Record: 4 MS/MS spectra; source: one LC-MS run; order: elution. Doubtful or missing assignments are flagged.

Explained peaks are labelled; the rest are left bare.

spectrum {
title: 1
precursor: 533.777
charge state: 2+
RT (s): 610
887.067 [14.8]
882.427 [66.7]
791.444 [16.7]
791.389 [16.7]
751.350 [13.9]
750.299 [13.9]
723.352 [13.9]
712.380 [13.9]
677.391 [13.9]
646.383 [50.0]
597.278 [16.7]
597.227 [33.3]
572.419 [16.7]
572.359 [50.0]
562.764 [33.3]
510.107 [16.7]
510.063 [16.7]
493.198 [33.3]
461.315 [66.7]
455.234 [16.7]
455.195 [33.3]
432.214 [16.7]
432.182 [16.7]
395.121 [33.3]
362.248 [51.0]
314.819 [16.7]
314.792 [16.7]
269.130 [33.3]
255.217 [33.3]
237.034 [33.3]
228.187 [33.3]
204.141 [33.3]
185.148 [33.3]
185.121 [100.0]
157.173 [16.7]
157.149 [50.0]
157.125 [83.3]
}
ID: unassigned

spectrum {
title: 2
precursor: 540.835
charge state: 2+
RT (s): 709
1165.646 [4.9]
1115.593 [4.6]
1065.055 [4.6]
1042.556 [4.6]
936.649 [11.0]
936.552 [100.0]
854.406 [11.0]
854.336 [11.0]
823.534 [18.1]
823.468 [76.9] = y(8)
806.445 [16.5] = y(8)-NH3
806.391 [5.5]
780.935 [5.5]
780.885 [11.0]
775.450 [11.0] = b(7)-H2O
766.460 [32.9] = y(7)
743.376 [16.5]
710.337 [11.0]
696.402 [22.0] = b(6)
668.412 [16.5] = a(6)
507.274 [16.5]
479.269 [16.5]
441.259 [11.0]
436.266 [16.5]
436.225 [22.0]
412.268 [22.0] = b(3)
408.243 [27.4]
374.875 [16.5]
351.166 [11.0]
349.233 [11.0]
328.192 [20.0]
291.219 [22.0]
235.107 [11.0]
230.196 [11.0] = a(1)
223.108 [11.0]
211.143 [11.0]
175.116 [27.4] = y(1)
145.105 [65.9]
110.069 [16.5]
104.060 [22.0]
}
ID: (itraq4)-LGPVGQPLR
Reliability: 0.75

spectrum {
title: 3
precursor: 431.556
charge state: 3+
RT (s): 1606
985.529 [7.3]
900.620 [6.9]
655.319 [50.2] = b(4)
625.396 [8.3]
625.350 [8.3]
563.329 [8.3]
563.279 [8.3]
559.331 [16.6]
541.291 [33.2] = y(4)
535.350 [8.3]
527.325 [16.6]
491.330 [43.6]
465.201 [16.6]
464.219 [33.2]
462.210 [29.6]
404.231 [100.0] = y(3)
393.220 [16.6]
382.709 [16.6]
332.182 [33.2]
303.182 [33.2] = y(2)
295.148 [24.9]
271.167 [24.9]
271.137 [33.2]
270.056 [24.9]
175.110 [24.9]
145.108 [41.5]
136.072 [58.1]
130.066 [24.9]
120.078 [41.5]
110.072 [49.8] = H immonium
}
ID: (itraq4)-TFFDPHTQR
Reliability: 0.70

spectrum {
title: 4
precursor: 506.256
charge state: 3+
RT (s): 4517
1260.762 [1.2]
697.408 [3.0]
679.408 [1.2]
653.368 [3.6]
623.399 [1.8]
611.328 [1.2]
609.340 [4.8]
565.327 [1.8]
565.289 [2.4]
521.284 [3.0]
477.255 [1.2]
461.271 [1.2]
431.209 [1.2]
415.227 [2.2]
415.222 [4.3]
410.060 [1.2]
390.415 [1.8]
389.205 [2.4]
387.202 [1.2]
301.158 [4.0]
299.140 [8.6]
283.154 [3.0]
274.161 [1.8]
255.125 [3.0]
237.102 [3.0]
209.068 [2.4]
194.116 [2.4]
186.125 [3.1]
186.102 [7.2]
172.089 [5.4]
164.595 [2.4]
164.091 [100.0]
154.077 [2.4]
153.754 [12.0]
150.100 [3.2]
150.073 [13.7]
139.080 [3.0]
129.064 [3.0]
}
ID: unidentified

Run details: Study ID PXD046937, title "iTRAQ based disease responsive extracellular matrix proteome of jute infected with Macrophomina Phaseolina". The sample is from Corchorus olitorius. Conditions of this sample: run type: fraction series; material: seedling extracellular matrix; extract: CaCl2-extracted cell wall proteins; itraq mix: uninfected control (114), Macrophomina phaseolina infected 24 h (115), 48 h (116), 96 h (117); fraction: SCX fraction 2. The protease used was trypsin. The instrument used was TripleTOF 6600.